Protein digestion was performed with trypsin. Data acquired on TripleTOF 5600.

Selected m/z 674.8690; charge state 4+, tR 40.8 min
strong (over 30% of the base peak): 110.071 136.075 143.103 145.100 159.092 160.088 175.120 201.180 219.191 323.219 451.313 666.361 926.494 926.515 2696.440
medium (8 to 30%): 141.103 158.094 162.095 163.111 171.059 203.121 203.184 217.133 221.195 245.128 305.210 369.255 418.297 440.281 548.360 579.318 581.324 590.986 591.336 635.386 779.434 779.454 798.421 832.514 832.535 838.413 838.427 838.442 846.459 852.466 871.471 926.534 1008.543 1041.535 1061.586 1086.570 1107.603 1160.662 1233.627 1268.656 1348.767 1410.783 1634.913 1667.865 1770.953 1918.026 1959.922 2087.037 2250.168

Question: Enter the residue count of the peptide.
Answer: It has 17 residues.

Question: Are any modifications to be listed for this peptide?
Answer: Yes, this peptide carries an iTRAQ 8-plex tag on the N-terminus and an iTRAQ 8-plex tag on K1.

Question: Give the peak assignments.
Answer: 175.120: y1, 579.318: y4, 666.361: y5, 779.434: y6, 926.515: y7, 1041.535: y8, 1268.656: y10, 1667.865: y14, 1959.922: y16, 369.255: b1²⁺, 1770.953: b10, 590.986: b10³⁺, 1918.026: b11, 158.094: y1-NH3, 1410.783: b7-H2O, 2696.440: precursor, 136.075: immonium Y, 305.210: intact tag

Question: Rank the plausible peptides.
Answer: [iTRAQ8plex]-K[iTRAQ8plex]YEGGRELNDFISYLQR (0.99)

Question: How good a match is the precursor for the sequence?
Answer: -2.8 ppm, based on a calculated m/z of 674.8709.

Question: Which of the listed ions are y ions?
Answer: y1, y4, y5, y6, y7, y8, y10, y14 and y16.

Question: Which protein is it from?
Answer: Protein disulfide-isomerase A3 (Pdia3, P27773), residues 466 to 482.